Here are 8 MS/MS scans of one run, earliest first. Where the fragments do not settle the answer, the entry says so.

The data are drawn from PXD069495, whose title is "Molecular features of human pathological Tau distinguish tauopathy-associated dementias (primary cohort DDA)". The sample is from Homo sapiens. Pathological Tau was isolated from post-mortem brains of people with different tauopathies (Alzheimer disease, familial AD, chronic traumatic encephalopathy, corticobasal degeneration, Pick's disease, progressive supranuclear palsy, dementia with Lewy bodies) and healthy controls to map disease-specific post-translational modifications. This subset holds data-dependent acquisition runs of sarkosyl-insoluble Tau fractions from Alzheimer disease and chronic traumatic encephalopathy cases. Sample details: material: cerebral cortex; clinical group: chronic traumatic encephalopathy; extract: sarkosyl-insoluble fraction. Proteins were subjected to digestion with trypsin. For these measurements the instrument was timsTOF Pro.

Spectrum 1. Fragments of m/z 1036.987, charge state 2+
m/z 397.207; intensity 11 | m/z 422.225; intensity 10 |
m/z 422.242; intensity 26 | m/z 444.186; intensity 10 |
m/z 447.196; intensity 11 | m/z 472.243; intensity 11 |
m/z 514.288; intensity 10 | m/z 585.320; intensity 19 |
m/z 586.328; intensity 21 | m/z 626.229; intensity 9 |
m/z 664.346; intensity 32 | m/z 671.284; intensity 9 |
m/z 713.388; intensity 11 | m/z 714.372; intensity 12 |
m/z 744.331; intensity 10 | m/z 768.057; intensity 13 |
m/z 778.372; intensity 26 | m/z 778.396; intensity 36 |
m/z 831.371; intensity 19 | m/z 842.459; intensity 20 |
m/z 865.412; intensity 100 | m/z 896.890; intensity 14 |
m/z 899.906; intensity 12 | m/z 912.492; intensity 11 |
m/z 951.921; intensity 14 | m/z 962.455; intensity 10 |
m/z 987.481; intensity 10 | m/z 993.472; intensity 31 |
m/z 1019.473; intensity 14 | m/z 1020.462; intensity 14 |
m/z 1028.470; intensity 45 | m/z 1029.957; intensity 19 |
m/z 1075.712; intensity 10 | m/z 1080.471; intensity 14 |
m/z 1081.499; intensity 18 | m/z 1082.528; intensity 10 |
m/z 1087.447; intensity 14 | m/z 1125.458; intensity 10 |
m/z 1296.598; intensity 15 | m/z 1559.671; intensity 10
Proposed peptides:
#1 VALETAEKC[+47.9847]SQSNNQFQK (0.85)
Intensity explained: 53%; Source protein: Active breakpoint cluster region-related protein (ABR, Q12979); Stretches of unproven order: V1-A2, L3-T5, N14-Q15, Q17-K18
Annotation:
mz,ion
422.242,y3
514.288,b5
585.320,b6
664.346,y5
671.284,y11-H2O++
714.372,b7
778.372,y6
842.459,b8
865.412,y7
899.906,b16++
951.921,y16++
993.472,b9
1028.470,parent-NH3++
1080.471,b10
1559.671,y13

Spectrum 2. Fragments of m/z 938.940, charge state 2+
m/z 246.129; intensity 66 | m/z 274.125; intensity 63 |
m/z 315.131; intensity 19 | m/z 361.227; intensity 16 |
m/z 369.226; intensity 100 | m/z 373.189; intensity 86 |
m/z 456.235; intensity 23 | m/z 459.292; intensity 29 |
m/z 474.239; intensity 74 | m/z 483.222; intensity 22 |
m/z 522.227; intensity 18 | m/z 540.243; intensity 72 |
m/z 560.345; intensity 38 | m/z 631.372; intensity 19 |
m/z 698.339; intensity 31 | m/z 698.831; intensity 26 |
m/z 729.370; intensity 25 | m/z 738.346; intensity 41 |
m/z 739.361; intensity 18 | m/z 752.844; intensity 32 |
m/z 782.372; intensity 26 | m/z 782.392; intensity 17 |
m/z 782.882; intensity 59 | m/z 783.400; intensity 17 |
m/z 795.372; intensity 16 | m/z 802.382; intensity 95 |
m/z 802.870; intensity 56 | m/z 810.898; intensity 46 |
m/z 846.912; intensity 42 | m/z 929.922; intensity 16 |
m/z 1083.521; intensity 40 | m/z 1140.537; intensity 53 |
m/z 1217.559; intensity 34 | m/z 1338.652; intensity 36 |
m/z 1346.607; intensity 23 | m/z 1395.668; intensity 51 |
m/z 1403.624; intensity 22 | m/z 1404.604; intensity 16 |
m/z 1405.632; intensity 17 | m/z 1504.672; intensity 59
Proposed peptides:
#1 C[+71.0371]VVTGEDGS[-18.0106]ESEATVNVK (0.10)
#2 C[+71.0371]VVTGEDGSES[-18.0106]EATVNVK (0.10)
#3 C[+71.0371]VVTGED[-18.0106]GSESEATVNVK (0.10)
#4 C[+71.0371]VVTGEDGSE[-18.0106]SEATVNVK (0.05)
Positional isomers that this scan does not fully resolve.
Annotation under the best match:
mz,ion
246.129,a2
274.125,b2
373.189,b3
456.235,b4-H2O
459.292,y4
474.239,b4
560.345,y5
631.372,y6
752.844,y15++
802.382,y16++
929.922,parent-H2O++
1217.559,y12
1346.607,y13
1403.624,y14
1504.672,y15

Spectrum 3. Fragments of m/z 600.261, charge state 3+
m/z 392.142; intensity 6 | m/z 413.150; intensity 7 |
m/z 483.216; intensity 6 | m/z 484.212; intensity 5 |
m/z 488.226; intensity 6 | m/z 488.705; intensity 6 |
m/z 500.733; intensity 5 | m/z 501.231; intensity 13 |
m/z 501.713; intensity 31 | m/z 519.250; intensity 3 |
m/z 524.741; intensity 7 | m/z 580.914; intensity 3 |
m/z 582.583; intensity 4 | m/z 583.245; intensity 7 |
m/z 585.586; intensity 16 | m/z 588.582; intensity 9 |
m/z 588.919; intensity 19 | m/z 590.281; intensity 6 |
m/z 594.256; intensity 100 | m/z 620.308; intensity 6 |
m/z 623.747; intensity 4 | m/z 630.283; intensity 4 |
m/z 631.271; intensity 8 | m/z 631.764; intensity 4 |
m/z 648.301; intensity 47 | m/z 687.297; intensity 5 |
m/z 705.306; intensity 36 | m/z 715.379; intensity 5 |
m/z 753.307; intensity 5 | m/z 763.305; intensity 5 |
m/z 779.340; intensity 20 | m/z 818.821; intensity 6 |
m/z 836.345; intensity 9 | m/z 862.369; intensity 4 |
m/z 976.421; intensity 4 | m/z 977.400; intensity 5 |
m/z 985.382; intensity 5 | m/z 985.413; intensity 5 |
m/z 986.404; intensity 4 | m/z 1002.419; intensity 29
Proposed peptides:
#1 KQEDFMT[-18.0106]TMDANEEK (0.45)
#2 KQEDFMTT[-18.0106]MDANEEK (0.45)
Positional isomers that this scan does not fully resolve.
Source protein: Spectrin beta chain, non-erythrocytic 1 (SPTBN1, Q01082)
Annotation under the best match:
mz,ion
483.216,b4-H2O
501.231,b4
501.713,y9-H2O++
590.281,y5
594.256,parent-H2O+++
620.308,a5
630.283,b5-H2O
631.271,b5-NH3
631.764,b11-H2O++
648.301,b5
687.297,y6-H2O
705.306,y6
753.307,b13-H2O++
763.305,y13-NH3++
779.340,b6
836.345,y7
862.369,b7
1002.419,y9-H2O

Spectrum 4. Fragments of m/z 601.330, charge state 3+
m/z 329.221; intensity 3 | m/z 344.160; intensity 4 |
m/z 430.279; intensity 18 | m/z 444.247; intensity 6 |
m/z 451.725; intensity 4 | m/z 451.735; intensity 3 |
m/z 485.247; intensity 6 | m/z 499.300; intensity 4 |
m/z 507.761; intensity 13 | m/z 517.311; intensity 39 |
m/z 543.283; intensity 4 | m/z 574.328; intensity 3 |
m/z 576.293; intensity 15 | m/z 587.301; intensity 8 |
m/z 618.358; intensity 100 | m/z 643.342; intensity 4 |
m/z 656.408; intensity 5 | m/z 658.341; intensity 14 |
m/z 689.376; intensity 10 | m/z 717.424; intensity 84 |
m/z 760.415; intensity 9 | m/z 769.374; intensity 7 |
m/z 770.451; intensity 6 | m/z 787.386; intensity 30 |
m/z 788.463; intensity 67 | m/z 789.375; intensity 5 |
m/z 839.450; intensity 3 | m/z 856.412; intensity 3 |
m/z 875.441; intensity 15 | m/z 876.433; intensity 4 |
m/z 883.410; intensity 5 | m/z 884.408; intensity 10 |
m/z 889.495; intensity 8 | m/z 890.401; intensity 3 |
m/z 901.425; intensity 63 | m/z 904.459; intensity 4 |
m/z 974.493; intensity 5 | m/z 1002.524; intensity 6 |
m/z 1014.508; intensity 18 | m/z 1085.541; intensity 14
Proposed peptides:
#1 KTVEEAENIAVTSGVVR (0.99)
Intensity explained: 81%; Source protein: Gamma-synuclein (SNCG, O76070); Termini: one end was not made by the enzyme; Stretches of unproven order: K1-V3, G14-R17
Annotation:
mz,ion
329.221,b3
430.279,y4
499.300,y5-H2O
507.761,b9++
517.311,y5
543.283,b10++
587.301,b5
618.358,y6
643.342,b12++
658.341,b6
717.424,y7
769.374,b7-H2O
770.451,y8-H2O
787.386,b7
788.463,y8
883.410,b8-H2O
884.408,b8-NH3
901.425,b8
1014.508,b9
1085.541,b10

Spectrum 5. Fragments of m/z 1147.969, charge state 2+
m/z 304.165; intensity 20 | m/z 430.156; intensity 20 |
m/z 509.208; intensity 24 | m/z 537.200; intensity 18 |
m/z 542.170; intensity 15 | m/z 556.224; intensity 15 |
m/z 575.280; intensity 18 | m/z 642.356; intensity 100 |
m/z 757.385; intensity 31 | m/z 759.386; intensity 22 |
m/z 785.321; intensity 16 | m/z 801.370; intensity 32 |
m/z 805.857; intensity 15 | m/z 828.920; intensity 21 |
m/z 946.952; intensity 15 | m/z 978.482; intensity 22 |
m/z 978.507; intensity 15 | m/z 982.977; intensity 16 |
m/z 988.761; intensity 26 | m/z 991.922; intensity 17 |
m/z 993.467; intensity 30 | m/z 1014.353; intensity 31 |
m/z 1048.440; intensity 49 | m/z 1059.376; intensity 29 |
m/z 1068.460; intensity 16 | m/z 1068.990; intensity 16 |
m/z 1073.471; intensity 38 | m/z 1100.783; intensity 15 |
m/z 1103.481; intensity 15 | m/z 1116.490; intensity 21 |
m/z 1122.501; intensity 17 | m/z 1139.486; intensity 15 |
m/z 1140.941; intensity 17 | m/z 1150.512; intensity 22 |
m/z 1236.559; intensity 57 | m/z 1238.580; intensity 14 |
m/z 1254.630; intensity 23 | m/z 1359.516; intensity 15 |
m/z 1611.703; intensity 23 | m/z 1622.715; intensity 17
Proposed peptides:
#1 AENDEN[+0.9840]GQAENFSMDPQLER (0.40)
#2 AENDENGQ[+0.9840]AENFSMDPQLER (0.25)
Positional isomers that this scan does not fully resolve.
Annotation under the best match:
mz,ion
304.165,y2
430.156,b4
542.170,b5-NH3
642.356,y5
757.385,y6
1059.376,b10
1139.486,parent-NH3++
1236.559,y10

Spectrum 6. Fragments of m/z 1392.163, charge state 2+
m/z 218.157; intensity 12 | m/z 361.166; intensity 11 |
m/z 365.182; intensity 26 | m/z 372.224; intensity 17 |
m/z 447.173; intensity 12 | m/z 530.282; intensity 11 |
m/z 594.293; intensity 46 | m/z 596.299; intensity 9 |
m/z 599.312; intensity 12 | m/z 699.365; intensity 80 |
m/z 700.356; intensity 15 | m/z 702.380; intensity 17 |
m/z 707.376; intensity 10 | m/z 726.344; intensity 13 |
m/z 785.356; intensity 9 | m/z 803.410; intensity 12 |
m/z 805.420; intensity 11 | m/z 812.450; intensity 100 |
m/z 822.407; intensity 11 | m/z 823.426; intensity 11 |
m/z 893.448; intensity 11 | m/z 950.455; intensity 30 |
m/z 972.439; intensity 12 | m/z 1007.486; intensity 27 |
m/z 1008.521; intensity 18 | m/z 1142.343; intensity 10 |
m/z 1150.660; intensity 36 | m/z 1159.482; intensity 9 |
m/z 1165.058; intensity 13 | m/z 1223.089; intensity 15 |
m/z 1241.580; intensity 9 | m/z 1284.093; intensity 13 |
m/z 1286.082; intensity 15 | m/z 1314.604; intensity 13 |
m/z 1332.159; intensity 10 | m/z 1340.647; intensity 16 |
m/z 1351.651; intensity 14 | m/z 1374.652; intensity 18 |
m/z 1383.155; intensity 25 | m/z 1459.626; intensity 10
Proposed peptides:
#1 VLEDNKLPGAIC[+71.0371]SLTC[+47.9847]GGADIGTAM[+15.9949]AK (0.35)
Annotation:
mz,ion
365.182,y3
372.224,y4-CH4SO
594.293,y6
699.365,b6
707.376,y7
812.450,b7
822.407,y8
893.448,y9
950.455,y10
1007.486,y11
1150.660,b11
1286.082,y25++
1383.155,parent-H2O++
1459.626,y15

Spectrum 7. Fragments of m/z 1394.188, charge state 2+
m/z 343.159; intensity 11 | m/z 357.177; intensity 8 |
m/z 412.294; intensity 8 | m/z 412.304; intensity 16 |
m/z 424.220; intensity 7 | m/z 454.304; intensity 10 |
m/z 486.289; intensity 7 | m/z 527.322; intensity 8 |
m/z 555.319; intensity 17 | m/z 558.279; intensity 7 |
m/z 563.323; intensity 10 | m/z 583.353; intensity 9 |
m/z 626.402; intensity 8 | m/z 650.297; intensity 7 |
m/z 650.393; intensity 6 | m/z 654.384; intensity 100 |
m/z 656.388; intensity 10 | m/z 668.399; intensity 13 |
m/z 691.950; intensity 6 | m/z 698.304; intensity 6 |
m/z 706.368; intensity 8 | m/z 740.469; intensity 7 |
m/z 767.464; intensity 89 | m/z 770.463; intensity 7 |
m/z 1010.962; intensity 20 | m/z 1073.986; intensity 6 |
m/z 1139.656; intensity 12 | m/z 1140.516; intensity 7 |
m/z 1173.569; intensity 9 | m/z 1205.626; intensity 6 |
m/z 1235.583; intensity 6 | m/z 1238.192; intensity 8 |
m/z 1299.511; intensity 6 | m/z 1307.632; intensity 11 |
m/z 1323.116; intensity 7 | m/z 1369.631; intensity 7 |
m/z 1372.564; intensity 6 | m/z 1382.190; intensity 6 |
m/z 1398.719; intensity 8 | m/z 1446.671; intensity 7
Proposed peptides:
#1 AGDVVLVIPFQN[+0.9840]PEEQDEGWLM[+15.9949]GVK (0.20)
#2 AGDVVLVIPFQNPEEQ[+0.9840]DEGWLM[+15.9949]GVK (0.10)
Positional isomers that this scan does not fully resolve.
Annotation under the best match:
mz,ion
343.159,b4
424.220,b5-H2O
527.322,a6
555.319,b6
563.323,y5
654.384,b7
767.464,b8
1010.962,y17++
1139.656,b11
1173.569,y20++

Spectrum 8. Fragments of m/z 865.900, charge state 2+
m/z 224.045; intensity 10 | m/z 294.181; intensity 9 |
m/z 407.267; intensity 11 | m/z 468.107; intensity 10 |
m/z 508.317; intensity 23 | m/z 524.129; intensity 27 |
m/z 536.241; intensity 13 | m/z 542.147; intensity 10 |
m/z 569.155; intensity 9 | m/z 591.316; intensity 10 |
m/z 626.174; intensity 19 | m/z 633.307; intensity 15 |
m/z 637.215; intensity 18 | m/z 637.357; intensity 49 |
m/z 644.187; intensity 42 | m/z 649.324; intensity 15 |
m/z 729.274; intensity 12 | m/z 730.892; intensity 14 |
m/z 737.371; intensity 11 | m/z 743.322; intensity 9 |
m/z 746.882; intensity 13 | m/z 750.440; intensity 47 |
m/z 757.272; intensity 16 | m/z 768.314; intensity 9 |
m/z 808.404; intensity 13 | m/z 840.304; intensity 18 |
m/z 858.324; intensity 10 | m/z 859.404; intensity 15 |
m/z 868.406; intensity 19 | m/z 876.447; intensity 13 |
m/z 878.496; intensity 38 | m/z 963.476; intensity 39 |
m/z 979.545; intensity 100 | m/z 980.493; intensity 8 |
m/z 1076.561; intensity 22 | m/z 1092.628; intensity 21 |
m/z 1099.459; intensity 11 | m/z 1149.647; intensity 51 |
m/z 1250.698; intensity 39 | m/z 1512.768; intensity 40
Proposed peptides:
#1 C[+47.9847]SDSTLLSNLLEEMK (0.85)
Intensity explained: 20%; Source protein: AP-3 complex subunit delta-1 (AP3D1, O14617); Stretches of unproven order: C1-S2, D3-T5, N9-L10, E12-K15
Annotation:
mz,ion
524.129,b5-H2O
536.241,y4
542.147,b5
637.215,b6-H2O
649.324,y5
746.882,y13++
768.314,b7
876.447,y7
963.476,y8
1076.561,y9